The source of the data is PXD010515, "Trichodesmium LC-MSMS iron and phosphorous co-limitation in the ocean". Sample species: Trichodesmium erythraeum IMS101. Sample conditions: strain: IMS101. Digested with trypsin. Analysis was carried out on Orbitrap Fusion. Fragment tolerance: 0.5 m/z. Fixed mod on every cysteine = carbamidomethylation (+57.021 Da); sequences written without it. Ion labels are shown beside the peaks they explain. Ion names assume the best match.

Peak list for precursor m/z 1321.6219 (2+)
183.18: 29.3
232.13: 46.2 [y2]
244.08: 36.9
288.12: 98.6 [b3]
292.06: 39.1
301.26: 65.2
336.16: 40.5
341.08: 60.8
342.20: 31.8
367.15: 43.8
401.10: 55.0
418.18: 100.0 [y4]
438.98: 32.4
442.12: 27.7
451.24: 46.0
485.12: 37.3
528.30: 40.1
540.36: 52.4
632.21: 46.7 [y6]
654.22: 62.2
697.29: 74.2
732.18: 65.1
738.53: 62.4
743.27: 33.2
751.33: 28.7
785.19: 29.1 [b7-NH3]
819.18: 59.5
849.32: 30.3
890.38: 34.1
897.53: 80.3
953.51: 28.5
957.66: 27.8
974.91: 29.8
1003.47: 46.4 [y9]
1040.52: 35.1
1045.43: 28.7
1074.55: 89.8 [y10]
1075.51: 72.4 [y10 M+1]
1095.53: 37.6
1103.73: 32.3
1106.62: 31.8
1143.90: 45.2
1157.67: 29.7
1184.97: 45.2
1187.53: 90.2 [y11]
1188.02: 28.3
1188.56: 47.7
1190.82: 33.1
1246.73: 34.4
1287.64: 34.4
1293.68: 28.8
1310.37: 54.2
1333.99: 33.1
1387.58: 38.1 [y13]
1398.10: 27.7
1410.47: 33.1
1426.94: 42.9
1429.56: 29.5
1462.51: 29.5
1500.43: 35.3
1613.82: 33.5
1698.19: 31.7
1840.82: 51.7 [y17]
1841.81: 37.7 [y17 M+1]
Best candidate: ESAVNWDPIDQTVLANEQVDGEGR
Chance of being right: 90%
Modifications: none
Calculated mass: 2641.2256 Da
Precursor error: +1.4 ppm
Share of listed intensity explained: 26%
Cleavages seen: 9 of 23
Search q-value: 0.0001
Protein match: Leucine--tRNA ligase (leuS, Q114V5)
Location: 153-176